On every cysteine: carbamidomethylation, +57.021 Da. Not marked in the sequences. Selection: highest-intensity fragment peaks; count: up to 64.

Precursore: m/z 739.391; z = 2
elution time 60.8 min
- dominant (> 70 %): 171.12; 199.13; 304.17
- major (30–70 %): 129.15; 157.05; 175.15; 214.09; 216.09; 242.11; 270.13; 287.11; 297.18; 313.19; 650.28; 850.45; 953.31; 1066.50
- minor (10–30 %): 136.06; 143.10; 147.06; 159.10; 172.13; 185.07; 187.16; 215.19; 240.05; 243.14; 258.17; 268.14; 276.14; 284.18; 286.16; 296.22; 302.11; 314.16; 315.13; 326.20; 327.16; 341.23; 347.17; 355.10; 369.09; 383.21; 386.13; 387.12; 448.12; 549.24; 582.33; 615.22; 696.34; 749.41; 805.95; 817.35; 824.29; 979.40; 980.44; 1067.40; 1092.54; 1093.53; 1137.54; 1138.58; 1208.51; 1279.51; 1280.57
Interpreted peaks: 147.06 -> y1 +K; 276.14 -> y2 +E; 347.17 -> y3 +A; 448.12 -> y4 +T; 549.24 -> y5 +T; 650.28 -> y6 +T; 749.41 -> y7 +V; 850.45 -> y8 +T; 979.40 -> y9 +E; 1092.54 -> y10 +L; 582.33 -> y11++ +A; 187.16 -> b2 +VS; 315.13 -> b3 +Q; 386.13 -> b4 +A; 129.15 -> y1-H2O; 258.17 -> y2-H2O; 297.18 -> b3-H2O; 369.09 -> b4-NH3; 159.10 -> a2; 287.11 -> a3; 1093.53 -> y10 isotope
Proposed peptide: VSQALETVTTTAEK
Est. probability: 0.99
Other possibilities: none
Theoretical neutral mass: 1476.7672 Da | Explained intensity: 30% | Cleavages seen: 12 of 13 | Protein match: Inner membrane protein YhjD (yhjD, P37642) | Residues: 31-44 | Organism: Escherichia coli | Residues the ladder does not order: V1-S2

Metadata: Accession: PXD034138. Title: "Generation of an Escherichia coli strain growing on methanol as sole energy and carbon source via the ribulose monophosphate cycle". Organism(s): Escherichia coli. Recorded for this sample: material: cells. Protease: trypsin. The data come from Orbitrap Fusion Lumos. Low-resolution MS/MS; allow 0.5 m/z on fragment masses.